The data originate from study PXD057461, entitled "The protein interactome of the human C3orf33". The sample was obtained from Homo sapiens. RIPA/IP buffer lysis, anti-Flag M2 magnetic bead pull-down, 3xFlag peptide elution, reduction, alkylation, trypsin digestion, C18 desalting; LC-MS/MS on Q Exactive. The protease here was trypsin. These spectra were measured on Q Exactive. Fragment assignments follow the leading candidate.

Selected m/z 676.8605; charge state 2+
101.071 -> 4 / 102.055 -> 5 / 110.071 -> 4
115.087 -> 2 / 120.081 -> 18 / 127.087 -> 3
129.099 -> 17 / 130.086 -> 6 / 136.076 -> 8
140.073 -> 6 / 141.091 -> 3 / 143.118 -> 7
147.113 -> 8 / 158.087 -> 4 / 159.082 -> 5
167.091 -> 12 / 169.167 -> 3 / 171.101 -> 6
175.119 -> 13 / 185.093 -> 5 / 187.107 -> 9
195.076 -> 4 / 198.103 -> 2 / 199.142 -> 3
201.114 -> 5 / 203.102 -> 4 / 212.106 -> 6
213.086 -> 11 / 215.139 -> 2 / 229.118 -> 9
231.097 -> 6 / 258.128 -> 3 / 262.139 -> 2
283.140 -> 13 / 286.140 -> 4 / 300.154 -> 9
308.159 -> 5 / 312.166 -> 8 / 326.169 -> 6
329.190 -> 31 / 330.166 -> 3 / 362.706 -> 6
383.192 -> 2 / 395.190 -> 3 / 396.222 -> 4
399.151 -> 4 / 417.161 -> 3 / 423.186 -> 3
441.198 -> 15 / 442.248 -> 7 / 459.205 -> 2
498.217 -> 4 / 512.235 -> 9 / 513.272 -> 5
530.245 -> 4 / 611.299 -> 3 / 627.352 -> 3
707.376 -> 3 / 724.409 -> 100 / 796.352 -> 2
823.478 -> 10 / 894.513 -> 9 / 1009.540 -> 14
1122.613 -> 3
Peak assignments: 102.055 -> a1, 175.119 -> y1, 203.102 -> a2, 213.086 -> b2-H2O, 215.139 -> TI internal, 229.118 -> ID internal, 231.097 -> b2, 283.140 -> PNA internal, 286.140 -> DAV internal, 300.154 -> IDA internal, 312.166 -> y3-NH3, 326.169 -> b3-H2O, 329.190 -> y3, 330.166 -> TID internal, 362.706 -> y7++, 383.192 -> DAVP internal, 396.222 -> PNAI internal, 441.198 -> b4-H2O, 459.205 -> b4, 512.235 -> b5-H2O, 530.245 -> b5, 611.299 -> b6-H2O, 627.352 -> y6, 707.376 -> y7-NH3, 724.409 -> y7, 823.478 -> y8, 894.513 -> y9, 1009.540 -> y10, 1122.613 -> y11
Peptide matches:
- ETIDAVPNAIPGR (very high, 99%)
Modified residues: none | Calculated mass: 1351.7096 Da | Share of listed intensity explained: 62% | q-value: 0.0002 | From protein: BUB3-interacting and GLEBS motif-containing protein ZNF207 (ZNF207, O43670) | Location: 60-72 | Taxon: Homo sapiens | Precursor neutral mass: 1351.706 Da